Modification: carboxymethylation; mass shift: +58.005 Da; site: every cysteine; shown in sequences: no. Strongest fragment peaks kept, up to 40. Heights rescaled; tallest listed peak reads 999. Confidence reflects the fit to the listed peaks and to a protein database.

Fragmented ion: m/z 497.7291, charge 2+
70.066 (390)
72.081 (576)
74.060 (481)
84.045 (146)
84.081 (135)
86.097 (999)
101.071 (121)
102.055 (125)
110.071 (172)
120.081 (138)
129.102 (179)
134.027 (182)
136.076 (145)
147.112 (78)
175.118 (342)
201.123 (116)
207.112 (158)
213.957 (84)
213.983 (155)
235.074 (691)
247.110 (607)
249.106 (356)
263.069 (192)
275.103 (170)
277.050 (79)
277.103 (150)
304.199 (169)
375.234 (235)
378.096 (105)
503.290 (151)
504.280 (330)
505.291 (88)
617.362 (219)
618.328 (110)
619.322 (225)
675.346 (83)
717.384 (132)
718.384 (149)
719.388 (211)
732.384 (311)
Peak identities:
  74.060 a1+
  84.045 E-H2O immonium
  86.097 L/I immonium
  102.055 E immonium
  175.118 y1+
  201.123 internal-SL
  235.074 a2+
  263.069 b2+
  277.050 internal-CD
  375.234 y3+
  378.096 b3+
  504.280 y4+
  617.362 y5+
  732.384 y6+
Call: TCDLESLR - secure
Theoretical neutral mass: 993.4437 Da
Intensity explained: 46%
Observed mass: 993.444 Da

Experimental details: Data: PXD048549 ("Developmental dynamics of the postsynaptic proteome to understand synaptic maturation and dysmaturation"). The study covers Callithrix jacchus and Mus musculus. Postsynaptic density purified by differential and sucrose gradient centrifugation; reduction, carboxymethylation, desalting, trypsin digestion; nano-LC C18 250 min gradient on Q Exactive HF-X, positive mode, top-10 data-dependent acquisition, label-free quantification. Sample details: health: normal; time: adult; extract: postsynaptic density fraction. Proteins were digested with trypsin. Fragmentation: HCD; instrument: Q Exactive HF-X.